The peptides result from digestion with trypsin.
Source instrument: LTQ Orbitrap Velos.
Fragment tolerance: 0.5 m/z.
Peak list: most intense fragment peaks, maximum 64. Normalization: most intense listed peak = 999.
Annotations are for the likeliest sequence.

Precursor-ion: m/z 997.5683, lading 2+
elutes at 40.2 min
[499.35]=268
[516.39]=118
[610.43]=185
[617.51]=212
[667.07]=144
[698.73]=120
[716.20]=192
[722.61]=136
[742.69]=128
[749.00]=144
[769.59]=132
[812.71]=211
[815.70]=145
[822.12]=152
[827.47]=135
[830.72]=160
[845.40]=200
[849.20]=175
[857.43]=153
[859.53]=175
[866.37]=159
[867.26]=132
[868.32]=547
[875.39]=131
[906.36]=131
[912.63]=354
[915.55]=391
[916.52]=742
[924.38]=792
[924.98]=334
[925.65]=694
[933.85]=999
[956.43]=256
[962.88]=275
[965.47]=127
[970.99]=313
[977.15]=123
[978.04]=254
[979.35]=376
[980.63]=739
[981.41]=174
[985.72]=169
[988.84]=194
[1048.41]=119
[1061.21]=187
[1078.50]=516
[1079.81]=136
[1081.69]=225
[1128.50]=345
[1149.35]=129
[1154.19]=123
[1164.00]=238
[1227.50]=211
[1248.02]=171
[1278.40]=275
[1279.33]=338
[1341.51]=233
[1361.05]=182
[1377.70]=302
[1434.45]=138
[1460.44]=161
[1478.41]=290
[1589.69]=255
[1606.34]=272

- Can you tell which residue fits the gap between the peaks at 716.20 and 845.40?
  The spacing comes out at 129.20. That corresponds to glutamate (E), residue mass 129.04.

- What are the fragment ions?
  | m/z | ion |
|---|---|
| 716.20 | y6 |
| 845.40 | y7 |
| 849.20 | b7-NH3 |
| 866.37 | b7 |
| 916.52 | y8 |
| 924.38 | b16 2+ or y16-H2O 2+ |
| 933.85 | y16 2+ |
| 979.35 | b8 |
| 1078.50 | b9 |
| 1128.50 | y10 |
| 1149.35 | b10 |
| 1227.50 | y11 |
| 1278.40 | b11 |
| 1341.51 | y12 |
| 1377.70 | b12 |
| 1478.41 | y13 or b13 |
| 1589.69 | b14-NH3 or y14-NH3 |

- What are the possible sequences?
  KKMQHNVLVAEVTQQLK
Estimated probability: 99%

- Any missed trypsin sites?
  missed=2; after K1 and K2.

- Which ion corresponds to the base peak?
  You are looking at y16 2+ at m/z 933.85, which corresponds to the last 16 residues (KMQHNVLVAEVTQQLK), charge 2+.

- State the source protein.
  Cullin-3 (CUL3, Q13618), residues 715 to 731.